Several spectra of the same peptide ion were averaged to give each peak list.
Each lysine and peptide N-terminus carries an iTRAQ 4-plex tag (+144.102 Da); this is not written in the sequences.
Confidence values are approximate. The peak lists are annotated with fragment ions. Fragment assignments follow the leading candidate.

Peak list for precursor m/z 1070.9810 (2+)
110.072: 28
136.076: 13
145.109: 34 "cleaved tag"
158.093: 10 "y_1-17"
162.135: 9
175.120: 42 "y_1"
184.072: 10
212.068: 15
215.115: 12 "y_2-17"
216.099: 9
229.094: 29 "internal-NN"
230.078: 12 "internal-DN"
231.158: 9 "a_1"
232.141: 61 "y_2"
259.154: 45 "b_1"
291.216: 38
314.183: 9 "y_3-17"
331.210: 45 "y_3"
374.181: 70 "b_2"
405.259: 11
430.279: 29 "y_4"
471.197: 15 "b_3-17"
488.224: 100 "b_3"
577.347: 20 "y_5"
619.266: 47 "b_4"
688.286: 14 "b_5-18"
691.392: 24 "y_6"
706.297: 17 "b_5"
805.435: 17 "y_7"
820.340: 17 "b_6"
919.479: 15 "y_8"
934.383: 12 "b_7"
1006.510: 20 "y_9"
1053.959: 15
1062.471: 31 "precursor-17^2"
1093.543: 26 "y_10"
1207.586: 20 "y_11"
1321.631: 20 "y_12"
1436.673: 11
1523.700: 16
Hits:
#1 NDNMSNNNSSNNNFVVGR (very strong)
PTMs: only the fixed ones; Formula: C81[13C]3H133N30[15N]O33S; Bond coverage: 17 of 17

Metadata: Species: Plasmodium falciparum. Fragmented using HCD.